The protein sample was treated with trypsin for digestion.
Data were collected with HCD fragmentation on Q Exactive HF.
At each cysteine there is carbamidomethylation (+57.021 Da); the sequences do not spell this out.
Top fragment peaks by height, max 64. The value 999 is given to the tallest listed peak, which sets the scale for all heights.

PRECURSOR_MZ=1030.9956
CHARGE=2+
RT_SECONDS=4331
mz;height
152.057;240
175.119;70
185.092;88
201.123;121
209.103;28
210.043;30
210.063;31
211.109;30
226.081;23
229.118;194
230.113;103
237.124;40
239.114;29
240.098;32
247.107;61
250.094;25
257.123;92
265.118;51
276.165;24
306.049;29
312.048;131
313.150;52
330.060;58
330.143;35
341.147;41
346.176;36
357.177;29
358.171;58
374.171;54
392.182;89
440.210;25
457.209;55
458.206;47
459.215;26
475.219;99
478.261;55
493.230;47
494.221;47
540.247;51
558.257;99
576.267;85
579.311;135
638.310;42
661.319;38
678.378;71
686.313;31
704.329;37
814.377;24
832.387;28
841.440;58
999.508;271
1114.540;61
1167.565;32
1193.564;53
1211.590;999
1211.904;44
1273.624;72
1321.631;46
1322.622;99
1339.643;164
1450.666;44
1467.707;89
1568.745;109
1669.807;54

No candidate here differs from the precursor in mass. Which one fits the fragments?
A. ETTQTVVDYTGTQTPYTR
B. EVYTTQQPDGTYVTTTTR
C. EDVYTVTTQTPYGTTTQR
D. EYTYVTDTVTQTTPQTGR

Choice B, EVYTTQQPDGTYVTTTTR.

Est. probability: 99%
Ions assigned:
y1 175.119
y2 276.165
y4 478.261
y5 579.311
y6 678.378
y7 841.440
y9 999.508
y10 1114.540
y11 1211.590
y12 1339.643
y13 1467.707
y14 1568.745
y15 1669.807
b2 229.118
b3 392.182
b4 493.230
y11-H2O 1193.564
y12-H2O 1321.631
y12-NH3 1322.622
y12-H2O²⁺ 661.319
y13-NH3 1450.666
b2-H2O 211.109
b3-H2O 374.171
b4-H2O 475.219
b5-H2O 576.267
b6-H2O 704.329
b7-H2O 832.387
a2 201.123
internal TQ 230.113
internal YT-CO 237.124
internal YT-H2O 247.107
internal QQ 257.123
internal YT 265.118
internal QPD 341.147
internal TQQ 358.171
internal YTTQ 494.221